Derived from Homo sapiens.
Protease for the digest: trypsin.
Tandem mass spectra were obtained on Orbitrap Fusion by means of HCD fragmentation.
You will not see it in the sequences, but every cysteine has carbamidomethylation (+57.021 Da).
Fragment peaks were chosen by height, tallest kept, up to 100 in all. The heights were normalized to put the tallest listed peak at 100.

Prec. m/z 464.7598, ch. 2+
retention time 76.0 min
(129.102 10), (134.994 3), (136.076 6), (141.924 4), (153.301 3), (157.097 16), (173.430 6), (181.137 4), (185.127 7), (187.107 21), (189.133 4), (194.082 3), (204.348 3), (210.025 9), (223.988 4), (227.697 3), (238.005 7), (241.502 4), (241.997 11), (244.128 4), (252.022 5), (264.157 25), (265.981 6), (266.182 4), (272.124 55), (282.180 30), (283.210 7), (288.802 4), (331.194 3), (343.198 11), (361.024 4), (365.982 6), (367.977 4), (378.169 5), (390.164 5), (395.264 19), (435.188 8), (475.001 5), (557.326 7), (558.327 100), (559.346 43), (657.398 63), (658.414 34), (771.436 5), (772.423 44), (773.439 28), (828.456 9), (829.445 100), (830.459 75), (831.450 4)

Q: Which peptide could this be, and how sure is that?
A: VGDVYIPR(+10) (99%)

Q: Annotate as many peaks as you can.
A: 129.10 = a2, 136.08 = immonium Y, 157.10 = b2, 185.13 = y1, 244.13 = a3, 272.12 = b3, 282.18 = y2, 378.17 = DVY internal, 395.26 = y3, 435.19 = GDVY internal, 558.33 = y4, 657.40 = y5, 772.42 = y6, 829.45 = y7